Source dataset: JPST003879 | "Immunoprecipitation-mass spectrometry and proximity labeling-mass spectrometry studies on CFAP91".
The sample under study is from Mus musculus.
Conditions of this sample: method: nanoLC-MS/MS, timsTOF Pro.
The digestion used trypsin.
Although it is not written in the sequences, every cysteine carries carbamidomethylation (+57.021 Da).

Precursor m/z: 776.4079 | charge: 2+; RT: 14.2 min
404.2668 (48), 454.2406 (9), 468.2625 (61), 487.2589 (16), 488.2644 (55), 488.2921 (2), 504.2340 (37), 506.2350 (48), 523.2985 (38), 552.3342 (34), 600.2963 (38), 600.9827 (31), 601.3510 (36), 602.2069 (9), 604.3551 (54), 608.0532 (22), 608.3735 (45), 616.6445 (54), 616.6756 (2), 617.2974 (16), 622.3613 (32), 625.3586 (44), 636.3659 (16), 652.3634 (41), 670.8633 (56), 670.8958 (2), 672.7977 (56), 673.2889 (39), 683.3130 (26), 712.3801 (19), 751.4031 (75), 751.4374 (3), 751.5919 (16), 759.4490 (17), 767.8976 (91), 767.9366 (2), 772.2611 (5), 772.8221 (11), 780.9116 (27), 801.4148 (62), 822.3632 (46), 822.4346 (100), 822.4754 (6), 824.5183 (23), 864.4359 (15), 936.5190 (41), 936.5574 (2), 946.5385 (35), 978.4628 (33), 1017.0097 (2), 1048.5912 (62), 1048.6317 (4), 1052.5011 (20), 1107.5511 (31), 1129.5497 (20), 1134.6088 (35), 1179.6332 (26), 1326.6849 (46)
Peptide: no reliable match